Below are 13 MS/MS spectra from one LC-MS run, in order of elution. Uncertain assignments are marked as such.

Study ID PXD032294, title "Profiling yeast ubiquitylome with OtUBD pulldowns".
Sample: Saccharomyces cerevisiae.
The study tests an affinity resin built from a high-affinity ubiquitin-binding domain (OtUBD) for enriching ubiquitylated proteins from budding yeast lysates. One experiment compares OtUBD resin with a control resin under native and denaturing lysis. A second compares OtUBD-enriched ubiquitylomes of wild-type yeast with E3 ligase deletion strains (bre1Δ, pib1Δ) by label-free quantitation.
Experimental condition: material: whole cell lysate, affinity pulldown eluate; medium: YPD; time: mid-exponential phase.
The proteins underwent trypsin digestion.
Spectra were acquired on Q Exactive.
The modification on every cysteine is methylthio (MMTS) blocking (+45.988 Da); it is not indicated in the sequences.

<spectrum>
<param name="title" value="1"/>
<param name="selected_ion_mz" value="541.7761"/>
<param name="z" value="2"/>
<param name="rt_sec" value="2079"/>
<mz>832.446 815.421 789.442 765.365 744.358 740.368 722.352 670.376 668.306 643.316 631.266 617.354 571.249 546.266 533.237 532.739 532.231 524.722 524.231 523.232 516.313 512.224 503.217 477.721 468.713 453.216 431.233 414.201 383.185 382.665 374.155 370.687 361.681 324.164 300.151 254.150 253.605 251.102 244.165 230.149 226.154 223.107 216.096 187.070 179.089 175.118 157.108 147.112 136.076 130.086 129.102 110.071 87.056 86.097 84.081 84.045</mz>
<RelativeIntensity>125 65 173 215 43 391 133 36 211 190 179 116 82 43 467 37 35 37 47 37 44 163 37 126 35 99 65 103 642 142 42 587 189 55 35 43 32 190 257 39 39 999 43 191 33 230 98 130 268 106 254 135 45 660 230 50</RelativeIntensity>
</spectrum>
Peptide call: unknown

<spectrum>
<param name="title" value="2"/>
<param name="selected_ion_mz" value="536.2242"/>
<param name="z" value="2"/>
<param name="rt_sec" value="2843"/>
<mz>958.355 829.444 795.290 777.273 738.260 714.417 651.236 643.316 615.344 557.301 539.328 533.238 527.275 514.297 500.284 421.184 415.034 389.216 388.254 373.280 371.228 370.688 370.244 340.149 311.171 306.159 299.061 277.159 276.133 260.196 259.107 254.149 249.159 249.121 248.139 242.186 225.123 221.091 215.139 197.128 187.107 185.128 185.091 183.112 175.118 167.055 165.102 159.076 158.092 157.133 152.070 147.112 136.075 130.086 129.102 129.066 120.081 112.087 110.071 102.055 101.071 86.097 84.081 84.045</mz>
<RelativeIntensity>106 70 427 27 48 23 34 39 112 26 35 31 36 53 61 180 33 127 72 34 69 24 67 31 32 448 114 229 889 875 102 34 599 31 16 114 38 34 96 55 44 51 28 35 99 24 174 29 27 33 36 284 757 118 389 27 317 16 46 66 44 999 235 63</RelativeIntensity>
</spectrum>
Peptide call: unidentified

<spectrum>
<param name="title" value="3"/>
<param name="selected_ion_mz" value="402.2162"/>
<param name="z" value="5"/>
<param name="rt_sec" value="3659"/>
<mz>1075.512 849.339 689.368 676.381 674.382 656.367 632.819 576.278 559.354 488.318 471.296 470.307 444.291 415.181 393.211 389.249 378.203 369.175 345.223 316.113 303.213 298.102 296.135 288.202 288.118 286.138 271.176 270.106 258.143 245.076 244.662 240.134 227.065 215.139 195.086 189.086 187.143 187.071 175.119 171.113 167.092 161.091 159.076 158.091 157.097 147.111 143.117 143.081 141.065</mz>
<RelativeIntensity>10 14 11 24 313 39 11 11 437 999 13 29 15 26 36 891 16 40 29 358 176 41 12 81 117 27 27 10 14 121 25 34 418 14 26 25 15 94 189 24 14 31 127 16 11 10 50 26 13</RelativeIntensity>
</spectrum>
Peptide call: no confident match

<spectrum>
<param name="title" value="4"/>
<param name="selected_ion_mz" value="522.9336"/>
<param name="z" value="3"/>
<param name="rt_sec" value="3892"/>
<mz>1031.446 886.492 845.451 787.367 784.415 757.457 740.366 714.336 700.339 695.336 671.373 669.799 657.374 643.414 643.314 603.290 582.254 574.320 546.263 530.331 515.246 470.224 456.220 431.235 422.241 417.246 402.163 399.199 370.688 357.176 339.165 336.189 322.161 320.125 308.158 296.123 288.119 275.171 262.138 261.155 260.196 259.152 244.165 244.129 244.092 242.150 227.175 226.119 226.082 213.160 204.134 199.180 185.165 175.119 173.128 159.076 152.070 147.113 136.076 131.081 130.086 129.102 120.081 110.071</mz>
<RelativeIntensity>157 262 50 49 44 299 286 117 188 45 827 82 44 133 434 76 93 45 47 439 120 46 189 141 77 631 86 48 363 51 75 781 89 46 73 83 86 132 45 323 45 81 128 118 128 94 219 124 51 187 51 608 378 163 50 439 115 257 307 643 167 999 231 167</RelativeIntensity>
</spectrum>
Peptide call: not identified

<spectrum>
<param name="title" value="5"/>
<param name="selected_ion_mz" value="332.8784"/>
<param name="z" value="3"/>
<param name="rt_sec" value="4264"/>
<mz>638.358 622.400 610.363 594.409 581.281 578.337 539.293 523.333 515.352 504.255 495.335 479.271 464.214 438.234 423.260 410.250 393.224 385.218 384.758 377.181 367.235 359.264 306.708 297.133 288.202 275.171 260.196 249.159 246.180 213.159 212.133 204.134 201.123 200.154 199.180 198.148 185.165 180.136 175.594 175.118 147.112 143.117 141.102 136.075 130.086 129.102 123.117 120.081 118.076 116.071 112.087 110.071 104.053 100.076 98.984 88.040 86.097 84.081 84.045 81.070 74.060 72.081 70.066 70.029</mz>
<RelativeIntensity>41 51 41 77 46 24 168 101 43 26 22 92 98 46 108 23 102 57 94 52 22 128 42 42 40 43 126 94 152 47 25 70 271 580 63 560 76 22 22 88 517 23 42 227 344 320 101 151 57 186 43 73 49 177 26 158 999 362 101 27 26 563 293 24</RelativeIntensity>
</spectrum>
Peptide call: no peptide assigned

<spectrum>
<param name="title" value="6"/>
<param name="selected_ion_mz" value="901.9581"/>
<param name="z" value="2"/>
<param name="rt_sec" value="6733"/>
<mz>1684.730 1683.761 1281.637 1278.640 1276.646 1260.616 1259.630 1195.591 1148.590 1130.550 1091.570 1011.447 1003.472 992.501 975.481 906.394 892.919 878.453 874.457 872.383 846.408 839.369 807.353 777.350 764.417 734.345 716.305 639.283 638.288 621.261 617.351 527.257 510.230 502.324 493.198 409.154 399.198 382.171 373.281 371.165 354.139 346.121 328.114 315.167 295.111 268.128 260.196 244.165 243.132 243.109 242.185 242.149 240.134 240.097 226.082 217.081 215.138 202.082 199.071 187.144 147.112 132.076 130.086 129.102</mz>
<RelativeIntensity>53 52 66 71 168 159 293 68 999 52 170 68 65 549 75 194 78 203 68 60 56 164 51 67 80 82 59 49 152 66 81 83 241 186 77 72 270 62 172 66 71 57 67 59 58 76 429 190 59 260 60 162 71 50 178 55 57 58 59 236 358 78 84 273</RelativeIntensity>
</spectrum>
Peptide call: unknown

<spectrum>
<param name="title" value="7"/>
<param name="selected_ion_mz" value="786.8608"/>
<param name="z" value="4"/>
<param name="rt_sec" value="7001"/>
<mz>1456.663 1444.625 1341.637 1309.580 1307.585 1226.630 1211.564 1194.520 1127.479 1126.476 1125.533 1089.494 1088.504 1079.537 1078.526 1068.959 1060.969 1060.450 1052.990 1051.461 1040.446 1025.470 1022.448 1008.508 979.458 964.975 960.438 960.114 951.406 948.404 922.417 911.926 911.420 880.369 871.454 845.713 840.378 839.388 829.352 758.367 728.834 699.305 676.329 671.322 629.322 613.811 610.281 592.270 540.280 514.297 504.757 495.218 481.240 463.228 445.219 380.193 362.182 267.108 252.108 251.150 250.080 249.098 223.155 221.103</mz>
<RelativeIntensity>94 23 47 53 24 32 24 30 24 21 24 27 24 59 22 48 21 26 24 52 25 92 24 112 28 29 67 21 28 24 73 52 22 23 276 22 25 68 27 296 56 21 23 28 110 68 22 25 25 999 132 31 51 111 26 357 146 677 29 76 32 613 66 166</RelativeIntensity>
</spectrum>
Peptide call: no reliable match

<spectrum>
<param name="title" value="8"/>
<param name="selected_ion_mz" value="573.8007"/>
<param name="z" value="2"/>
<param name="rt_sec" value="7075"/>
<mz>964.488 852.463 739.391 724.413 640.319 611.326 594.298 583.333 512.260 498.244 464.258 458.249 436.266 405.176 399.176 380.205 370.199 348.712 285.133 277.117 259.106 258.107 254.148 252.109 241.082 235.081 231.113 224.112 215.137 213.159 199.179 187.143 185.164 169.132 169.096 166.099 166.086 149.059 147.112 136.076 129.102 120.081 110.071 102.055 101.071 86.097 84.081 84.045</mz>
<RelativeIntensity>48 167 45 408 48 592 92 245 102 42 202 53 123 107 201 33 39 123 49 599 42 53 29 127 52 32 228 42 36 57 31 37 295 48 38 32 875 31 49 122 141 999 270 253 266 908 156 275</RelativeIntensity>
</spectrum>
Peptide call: unknown

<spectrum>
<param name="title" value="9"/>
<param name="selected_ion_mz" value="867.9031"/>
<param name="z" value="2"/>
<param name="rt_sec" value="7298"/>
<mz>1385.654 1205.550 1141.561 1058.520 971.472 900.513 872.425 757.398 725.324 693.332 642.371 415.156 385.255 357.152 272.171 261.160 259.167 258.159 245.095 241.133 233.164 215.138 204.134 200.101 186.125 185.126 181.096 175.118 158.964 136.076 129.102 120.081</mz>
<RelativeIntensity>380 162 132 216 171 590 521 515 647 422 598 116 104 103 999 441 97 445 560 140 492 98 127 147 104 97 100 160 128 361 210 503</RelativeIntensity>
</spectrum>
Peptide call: no confident match

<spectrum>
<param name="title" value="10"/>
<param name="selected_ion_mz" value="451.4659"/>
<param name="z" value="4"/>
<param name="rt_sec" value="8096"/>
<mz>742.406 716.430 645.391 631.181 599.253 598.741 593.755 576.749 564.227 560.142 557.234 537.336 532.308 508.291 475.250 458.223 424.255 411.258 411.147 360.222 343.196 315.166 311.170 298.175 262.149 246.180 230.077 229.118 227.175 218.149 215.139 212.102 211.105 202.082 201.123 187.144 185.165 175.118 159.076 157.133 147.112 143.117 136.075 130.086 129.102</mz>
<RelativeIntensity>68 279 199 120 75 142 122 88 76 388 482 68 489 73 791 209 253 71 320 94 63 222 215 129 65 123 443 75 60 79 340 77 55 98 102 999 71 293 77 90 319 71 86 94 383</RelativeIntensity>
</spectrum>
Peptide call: none found

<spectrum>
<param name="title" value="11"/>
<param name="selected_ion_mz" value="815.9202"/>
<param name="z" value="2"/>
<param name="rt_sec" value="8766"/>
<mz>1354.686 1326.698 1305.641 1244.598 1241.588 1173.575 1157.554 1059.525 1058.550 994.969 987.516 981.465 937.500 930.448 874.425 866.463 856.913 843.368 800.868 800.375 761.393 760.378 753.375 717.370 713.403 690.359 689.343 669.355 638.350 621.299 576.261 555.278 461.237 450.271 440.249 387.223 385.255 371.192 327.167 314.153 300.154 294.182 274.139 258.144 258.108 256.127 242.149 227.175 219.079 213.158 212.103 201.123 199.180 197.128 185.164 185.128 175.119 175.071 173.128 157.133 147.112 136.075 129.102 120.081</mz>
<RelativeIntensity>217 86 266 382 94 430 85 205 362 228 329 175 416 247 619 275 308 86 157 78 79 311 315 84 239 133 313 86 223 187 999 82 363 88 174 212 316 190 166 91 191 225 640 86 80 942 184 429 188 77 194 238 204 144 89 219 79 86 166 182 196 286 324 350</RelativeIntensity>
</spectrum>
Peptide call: not identified

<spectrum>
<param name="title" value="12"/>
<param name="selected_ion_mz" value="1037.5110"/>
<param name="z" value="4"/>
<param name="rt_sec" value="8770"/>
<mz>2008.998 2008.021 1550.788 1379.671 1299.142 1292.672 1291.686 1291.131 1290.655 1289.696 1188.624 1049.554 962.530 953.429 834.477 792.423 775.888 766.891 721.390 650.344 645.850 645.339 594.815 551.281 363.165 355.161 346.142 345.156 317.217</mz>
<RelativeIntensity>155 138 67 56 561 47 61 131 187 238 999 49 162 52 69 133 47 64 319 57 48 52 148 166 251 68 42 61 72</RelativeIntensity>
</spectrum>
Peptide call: not identified

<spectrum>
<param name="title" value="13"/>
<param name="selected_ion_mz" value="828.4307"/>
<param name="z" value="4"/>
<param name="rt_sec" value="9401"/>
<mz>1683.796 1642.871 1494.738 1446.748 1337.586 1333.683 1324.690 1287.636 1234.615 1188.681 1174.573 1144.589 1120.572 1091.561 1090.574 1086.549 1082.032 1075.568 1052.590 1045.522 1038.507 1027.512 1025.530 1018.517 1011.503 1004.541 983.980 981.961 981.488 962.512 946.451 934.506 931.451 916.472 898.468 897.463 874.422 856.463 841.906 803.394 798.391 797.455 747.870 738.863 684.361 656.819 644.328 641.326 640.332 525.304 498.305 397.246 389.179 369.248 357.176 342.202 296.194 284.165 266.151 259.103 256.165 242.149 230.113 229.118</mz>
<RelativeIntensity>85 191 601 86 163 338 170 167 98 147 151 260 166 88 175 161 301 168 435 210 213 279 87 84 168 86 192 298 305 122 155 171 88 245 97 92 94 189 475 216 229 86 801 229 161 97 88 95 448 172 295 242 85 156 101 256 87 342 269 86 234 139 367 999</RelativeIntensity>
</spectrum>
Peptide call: no peptide assigned